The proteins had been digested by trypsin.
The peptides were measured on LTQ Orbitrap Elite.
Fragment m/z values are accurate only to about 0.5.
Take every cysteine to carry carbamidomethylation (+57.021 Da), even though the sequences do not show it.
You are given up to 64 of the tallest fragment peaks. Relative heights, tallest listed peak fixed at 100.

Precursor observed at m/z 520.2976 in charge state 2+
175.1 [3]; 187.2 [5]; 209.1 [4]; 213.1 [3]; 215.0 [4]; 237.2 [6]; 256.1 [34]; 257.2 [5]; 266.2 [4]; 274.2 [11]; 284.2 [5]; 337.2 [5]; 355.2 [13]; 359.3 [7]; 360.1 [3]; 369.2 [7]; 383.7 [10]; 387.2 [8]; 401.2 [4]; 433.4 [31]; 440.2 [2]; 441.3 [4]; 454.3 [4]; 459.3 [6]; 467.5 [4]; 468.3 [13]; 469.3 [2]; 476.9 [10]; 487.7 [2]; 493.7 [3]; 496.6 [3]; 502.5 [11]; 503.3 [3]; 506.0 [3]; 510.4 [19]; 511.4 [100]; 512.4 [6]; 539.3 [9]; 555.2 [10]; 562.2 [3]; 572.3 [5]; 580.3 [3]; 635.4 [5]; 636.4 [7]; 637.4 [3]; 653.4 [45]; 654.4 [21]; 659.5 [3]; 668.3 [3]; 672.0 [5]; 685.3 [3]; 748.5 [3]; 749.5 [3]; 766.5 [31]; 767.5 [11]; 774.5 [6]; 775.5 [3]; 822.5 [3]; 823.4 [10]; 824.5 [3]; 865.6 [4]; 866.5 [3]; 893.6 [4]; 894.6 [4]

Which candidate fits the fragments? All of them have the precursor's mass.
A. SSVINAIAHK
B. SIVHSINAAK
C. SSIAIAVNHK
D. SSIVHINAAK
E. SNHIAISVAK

A (SSVINAIAHK). Matched ions (b and y): 16 for A, 4 for B, 7 for C, 9 for D and 4 for E.

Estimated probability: 99%
Ions assigned:
* 284.2 = y2
* 355.2 = y3
* 468.3 = y4
* 539.3 = y5
* 653.4 = y6
* 766.5 = y7
* 383.7 = y7^2
* 865.6 = y8
* 433.4 = y8^2
* 476.9 = y9^2
* 175.1 = b2
* 274.2 = b3
* 387.2 = b4
* 572.3 = b6
* 685.3 = b7
* 893.6 = b9
* 266.2 = y2-H2O
* 337.2 = y3-H2O
* 635.4 = y6-H2O
* 636.4 = y6-NH3
* 748.5 = y7-H2O
* 749.5 = y7-NH3
* 256.1 = b3-H2O
* 369.2 = b4-H2O
* 555.2 = b6-NH3
* 668.3 = b7-NH3
* 359.3 = a4
* 511.4 = precursor-H2O^2
* 469.3 = y4+i
* 637.4 = y6-NH3+i
* 654.4 = y6+i
* 767.5 = y7+i